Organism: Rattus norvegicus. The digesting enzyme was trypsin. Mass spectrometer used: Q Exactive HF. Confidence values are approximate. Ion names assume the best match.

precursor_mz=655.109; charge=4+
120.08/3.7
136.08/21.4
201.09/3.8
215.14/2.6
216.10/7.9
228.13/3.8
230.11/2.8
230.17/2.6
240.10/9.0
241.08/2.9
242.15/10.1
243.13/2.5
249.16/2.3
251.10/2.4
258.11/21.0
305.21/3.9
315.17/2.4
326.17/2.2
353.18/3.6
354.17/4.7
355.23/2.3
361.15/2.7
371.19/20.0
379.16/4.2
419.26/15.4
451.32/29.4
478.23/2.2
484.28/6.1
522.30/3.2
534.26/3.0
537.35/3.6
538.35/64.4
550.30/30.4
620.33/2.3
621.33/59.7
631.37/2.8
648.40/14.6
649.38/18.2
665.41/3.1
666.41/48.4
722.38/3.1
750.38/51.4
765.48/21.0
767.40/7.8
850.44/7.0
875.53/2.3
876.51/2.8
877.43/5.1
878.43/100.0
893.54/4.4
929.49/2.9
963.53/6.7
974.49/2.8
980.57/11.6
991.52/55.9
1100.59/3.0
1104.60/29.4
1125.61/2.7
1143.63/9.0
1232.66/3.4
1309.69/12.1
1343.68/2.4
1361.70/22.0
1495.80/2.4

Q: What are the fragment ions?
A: 136.08 (imm. Y); 201.09 (AE internal); 215.14 (EI-CO internal); 216.10 (SQ internal); 228.13 (QV internal); 230.11 (EQ-CO internal); 240.10 (EQ-H2O internal); 242.15 (QI internal); 243.13 (EI internal); 251.10 (YS internal); 258.11 (EQ internal); 305.21 (cleaved tag); 315.17 (SQV internal); 353.18 (EQI-H2O internal); 355.23 (QII internal); 361.15 (YSQ-H2O internal); 371.19 (EQI internal); 379.16 (YSQ internal); 419.26 (b1); 451.32 (y1); 478.23 (YSQV internal); 484.28 (EQII internal); 522.30 (a2); 534.26 (QEIY internal); 538.35 (y2); 550.30 (b2); 621.33 (b3); 648.40 (y3-H2O); 649.38 (y3-NH3); 666.41 (y3); 722.38 (a4); 750.38 (b4); 765.48 (y4); 850.44 (a5); 875.53 (y5-H2O); 876.51 (y5-NH3); 878.43 (b5); 893.54 (y5); 963.53 (a6); 974.49 (b6-NH3); 980.57 (y6); 991.52 (b6); 1104.60 (b7); 1143.63 (y7); 1232.66 (b8); 1361.70 (b9); 1495.80 (y10-H2O)

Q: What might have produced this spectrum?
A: (+304.21)-NMAEQIIQEIYSQVQSK(+304.21) (0.99)

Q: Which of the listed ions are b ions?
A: b1, b2, b3, b4, b5, b6, b7, b8 and b9.

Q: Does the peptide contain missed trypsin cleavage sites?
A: Count: 0.

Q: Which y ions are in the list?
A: y1, y2, y3, y4, y5, y6 and y7.

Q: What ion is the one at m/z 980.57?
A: m/z 980.57 is assigned as y6, that is, the last 6 residues (SQVQSK), charge 1+.